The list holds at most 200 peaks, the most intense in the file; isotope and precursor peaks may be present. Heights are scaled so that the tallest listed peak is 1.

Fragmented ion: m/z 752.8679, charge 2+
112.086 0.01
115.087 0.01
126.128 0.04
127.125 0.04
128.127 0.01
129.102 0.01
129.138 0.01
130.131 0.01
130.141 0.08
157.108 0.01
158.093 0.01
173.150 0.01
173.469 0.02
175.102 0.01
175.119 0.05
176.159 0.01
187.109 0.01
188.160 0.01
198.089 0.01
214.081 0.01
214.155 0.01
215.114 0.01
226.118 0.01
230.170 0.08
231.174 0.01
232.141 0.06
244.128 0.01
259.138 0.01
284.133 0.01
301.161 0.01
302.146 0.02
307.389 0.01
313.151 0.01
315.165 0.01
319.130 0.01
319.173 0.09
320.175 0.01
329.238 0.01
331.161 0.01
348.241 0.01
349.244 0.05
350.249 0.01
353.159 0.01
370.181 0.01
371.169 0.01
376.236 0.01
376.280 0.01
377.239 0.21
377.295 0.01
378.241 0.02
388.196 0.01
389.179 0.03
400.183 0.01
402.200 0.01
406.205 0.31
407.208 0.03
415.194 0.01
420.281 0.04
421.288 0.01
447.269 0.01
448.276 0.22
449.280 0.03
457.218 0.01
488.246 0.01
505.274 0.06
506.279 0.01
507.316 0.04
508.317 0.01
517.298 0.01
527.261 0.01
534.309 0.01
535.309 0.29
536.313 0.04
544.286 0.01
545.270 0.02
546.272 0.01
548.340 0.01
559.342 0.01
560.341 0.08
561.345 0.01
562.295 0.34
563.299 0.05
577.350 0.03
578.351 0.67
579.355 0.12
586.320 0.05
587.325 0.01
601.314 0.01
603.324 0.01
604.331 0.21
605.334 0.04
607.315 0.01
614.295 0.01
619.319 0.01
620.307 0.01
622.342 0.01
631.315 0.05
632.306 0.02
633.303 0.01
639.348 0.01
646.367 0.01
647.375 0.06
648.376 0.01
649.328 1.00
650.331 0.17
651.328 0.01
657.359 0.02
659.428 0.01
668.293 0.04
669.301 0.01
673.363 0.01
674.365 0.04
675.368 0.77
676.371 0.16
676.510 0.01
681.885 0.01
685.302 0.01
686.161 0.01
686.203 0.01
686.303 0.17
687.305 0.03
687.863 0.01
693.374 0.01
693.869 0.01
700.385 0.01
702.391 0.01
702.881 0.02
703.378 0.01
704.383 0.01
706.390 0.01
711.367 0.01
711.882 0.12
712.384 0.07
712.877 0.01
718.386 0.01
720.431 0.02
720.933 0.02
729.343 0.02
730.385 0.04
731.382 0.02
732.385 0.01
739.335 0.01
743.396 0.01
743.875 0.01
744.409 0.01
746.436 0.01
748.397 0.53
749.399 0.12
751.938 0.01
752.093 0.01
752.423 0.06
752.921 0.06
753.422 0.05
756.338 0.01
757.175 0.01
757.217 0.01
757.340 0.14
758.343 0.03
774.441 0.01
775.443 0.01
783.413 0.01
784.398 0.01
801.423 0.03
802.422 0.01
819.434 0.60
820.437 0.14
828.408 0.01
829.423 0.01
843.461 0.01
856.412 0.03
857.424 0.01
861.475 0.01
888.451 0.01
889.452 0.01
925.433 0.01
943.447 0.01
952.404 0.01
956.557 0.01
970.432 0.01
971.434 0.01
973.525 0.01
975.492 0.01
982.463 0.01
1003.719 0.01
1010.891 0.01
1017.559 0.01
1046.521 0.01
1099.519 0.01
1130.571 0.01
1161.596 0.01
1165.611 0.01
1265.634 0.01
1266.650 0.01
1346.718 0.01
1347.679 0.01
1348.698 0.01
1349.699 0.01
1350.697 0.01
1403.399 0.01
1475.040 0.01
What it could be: {"(tmt)-FASC(triox)AVSGVSSGR": "90%"}
PTMs: a TMT 6/10/11-plex tag on the N-terminus and trioxidation on C4 | Matched intensity: 64% | Bond coverage: 12 of 12 | From protein: Uncharacterized protein (CHLRE_18g750047v5, A0A2K3CNK7) | Organism: Chlamydomonas reinhardtii | Observed mass: 1503.721 Da
Annotated peaks:
y1	175.119
y2	232.141
y3	319.173
y4	406.205
y5	505.274
y6	562.295
y7	649.328
y8	748.397
y9	819.434
y10	970.432
b1	377.239
b2	448.276
b3	535.309
b4	686.303
b5	757.340
b6	856.412
b7	943.447
y1-H2O	157.108
y1-NH3	158.093
y2-NH3	215.114
y3-H2O	301.161
y3-NH3	302.146
y4-H2O	388.196
y4-NH3	389.179
y5-NH3	488.246
y6-H2O	544.286
y6-NH3	545.270
y7-H2O	631.315
y7-NH3	632.306
y8-H2O	730.385
y9-H2O	801.423
b3-H2O	517.298
b4-H2O	668.293
b5-H2O	739.335
b7-H2O	925.433
a1	349.244
a2	420.281
a3	507.316
a5	729.343
a6	828.408
int. VS	187.109
int. VSG-H2O	226.118
int. VSG	244.128
int. AVSG	315.165
int. SGVS	331.161
imm. R-NH3	112.086
intact tag	230.170
tag reporter	126.128
tag reporter	127.125
tag reporter	128.127
tag reporter	129.138
tag reporter	130.131
tag reporter	130.141
intact tag 13C	231.174
y3 13C	320.175
a1 13C	350.249
b1 13C	378.241
y4 13C	407.208
a2 13C	421.288
b2 13C	449.280
y5 13C	506.279
a3 13C	508.317
b3 13C	536.313
y6-NH3 13C	546.272
y6 13C	563.299
y7 13C	650.331
b4-H2O 13C	669.301
b4 13C	687.305
y8-H2O 13C	731.382
y8-H2O 13C2	732.385
y8 13C	749.399
b5 13C	758.343
y9-H2O 13C	802.422
y9 13C	820.437
y10 13C	971.434

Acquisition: The sample derives from Chlamydomonas reinhardtii. Sample conditions: material: extracellular vesicles from culture medium. Enzymatic digestion was performed using trypsin. Spectra were recorded on Orbitrap Fusion using HCD fragmentation.